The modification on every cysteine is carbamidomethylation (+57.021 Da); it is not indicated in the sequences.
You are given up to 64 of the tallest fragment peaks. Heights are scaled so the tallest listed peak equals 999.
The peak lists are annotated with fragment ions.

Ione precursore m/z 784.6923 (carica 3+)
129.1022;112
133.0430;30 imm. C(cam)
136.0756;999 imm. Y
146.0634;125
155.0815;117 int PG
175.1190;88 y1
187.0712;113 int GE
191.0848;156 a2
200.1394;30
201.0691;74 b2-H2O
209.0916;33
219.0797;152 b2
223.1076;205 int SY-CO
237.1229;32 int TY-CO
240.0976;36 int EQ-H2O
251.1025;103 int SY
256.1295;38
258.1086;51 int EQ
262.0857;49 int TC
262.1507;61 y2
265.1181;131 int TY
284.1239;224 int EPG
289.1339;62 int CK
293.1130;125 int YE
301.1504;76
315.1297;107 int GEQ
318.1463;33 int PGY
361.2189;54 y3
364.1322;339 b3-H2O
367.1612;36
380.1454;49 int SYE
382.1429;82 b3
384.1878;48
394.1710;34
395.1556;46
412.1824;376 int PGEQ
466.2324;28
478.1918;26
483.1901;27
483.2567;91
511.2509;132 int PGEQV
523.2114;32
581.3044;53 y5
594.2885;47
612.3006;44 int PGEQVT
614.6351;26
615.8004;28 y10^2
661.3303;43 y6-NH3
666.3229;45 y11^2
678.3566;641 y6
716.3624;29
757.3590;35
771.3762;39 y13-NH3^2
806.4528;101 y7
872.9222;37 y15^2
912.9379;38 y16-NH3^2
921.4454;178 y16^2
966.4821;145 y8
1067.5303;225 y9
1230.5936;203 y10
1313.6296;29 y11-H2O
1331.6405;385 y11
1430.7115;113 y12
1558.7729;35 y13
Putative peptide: MSYEPGEQVTYTCKPGYVSR, probability 99%
PTMs: only the fixed ones | Precursor mass error: -0.5 ppm | Intensity explained: 87% | Observed mass: 2351.055 Da | Order not fixed by the main ion series: M1-S2, G6-E7, G16-Y17

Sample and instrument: Protease: trypsin. Instrument: Q Exactive.